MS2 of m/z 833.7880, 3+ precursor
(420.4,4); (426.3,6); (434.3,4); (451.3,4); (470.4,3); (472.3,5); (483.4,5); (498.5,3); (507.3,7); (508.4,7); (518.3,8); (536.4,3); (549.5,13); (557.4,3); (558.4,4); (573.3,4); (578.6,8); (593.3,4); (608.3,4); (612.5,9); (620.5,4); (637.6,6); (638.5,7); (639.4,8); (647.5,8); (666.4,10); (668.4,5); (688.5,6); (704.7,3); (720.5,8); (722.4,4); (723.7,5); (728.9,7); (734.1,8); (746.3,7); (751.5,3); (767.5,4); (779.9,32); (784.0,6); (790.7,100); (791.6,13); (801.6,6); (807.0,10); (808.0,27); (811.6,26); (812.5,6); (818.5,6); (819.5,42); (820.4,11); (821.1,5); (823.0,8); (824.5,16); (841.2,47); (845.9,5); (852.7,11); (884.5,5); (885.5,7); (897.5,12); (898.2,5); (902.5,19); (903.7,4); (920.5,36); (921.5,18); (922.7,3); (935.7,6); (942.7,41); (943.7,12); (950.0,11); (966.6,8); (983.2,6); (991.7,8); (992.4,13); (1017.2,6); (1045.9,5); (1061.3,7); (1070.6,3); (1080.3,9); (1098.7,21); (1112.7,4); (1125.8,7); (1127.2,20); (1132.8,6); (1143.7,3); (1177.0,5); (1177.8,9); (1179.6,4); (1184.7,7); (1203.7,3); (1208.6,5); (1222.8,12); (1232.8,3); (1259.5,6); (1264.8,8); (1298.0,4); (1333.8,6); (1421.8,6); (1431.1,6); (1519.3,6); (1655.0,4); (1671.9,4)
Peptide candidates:
#1 TIFDTQITPANINQLPTINVSAK (90%)
Explained intensity: 42%; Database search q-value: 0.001; Protein match: linoleate 8R-lipoxygenase (ACA1_097600, L8GJT1); Organism: Acanthamoeba castellanii; Stretches of unproven order: T1-Q6, P9-Q14, L15-I18, N19-K23
Annotation: 518.3 (y5), 942.7 (y9), 790.7 (y15++), 841.2 (y16++), 897.5 (y17++), 819.5 (b7), 920.5 (b8), 779.9 (b14++), 991.7 (b18++), 811.6 (y8-H2O), 902.5 (b8-H2O), 820.4 (b7 M+1), 903.7 (b8-H2O M+1), 921.5 (b8 M+1), 943.7 (y9 M+1)

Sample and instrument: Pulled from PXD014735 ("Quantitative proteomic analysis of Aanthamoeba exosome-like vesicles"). The sample under study is from Acanthamoeba castellanii. The study characterises extracellular vesicles released by the free-living amoeba Acanthamoeba castellanii and tests their effects on host cells. Vesicles purified from culture supernatant were profiled by label-free LC-MS/MS proteomics in a single run. Recorded for this sample: strain: ATCC 30010; material: extracellular vesicles from culture supernatant; medium: PYG medium (proteose peptone yeast extract glucose); extract: exosome-like vesicle protein, trypsin digest, desalted. Proteins were subjected to digestion with trypsin. For these measurements the instrument was LTQ Orbitrap and fragmentation was done by CID. Expect fragment mass errors of up to 0.5 m/z.